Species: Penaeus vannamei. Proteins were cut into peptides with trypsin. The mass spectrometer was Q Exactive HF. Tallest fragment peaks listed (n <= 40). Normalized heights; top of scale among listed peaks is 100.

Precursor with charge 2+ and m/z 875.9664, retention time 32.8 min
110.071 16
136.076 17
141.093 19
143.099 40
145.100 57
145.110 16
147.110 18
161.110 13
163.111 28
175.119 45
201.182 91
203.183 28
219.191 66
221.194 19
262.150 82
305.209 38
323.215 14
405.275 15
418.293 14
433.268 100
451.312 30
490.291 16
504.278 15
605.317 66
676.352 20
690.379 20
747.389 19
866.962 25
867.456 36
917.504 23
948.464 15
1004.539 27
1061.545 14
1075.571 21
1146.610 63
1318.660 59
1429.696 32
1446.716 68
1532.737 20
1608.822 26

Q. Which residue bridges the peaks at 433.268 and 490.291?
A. Gap of 57.023 observed, consistent with residue mass 57.021 for glycine (G).

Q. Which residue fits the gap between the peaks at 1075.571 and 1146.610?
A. The peaks are 71.039 apart, matching alanine (A) with residue mass 71.037.

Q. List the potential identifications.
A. [iTRAQ8plex]-QGDAASGGISVIESR (99%)

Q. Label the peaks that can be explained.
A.
y1	175.119
y2	262.150
a1	405.275
b1	433.268
b2	490.291
y4	504.278
b3	605.317
b4	676.352
y6	690.379
b5	747.389
precursor-H2O++	866.962
precursor-NH3++	867.456
y9	917.504
b8	948.464
y10	1004.539
b9	1061.545
y11	1075.571
y12	1146.610
y14	1318.660

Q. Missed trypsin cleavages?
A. No missed sites.